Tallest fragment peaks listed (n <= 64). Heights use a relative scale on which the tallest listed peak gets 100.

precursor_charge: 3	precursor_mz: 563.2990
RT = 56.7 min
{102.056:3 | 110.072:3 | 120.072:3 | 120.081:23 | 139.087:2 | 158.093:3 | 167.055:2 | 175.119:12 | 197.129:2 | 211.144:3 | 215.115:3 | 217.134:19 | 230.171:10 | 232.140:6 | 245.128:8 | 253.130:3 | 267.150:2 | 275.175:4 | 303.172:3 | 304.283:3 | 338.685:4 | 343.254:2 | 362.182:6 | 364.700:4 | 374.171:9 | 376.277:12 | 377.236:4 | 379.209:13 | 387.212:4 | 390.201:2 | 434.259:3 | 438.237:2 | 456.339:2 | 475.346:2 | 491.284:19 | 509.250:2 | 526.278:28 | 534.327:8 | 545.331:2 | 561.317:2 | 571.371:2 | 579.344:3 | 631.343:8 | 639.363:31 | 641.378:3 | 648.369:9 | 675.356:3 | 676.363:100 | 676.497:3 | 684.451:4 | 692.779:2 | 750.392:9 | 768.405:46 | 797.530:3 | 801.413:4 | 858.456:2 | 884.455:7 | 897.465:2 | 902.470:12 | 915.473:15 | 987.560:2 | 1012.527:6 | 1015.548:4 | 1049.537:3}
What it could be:
  [+229.1629]-FGGANPFEIFFGR (0.99)
Mods: a TMT 6/10/11-plex tag on the N-terminus
Chemical formula: C79[13C]4H115N18[15N]O19
Calculated mass: 1686.8721 Da
Precursor error: +1.8 ppm
Cleavages seen: 11 of 12
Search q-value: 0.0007
Measured neutral mass: 1686.875 Da
Peptide ends: one end was not made by the enzyme
Peak labels:
| m/z | ion |
|---|---|
| 676.363 | b(5) |
| 768.405 | y(6) |
| 639.363 | y(5) |
| 526.278 | y(4) |
| 120.081 | imm. F |
| 217.134 | internal-PF-CO |
| 491.284 | b(3) |
| 915.473 | y(7) |
| 379.209 | y(3) |
| 175.119 | y(1) |
| 902.470 | b(7)-H2O |
| 230.171 | whole tag |
| 750.392 | y(6)-H2O |
| 648.369 | a(5) |
| 374.171 | internal-PFE |
| 245.128 | internal-PF |
| 232.140 | y(2) |
| 1012.527 | y(8) |
| 362.182 | y(3)-NH3 |
| 377.236 | b(1) |
| 215.115 | y(2)-NH3 |
| 434.259 | b(2) |
| 102.056 | imm. E |
| 158.093 | y(1)-NH3 |
| 509.250 | y(4)-NH3 |
| 390.201 | internal-FEI |
| 897.465 | y(7)-H2O |

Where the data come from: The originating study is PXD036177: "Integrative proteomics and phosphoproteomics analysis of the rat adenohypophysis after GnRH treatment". Sample source (organism): Rattus norvegicus. Sample details: material: adenohypophysis; multiplexed conditions: negative control and GnRH (gonadorelin) treated. The digesting enzyme was trypsin. Fragmentation was carried out by HCD, with Q Exactive HF as the instrument.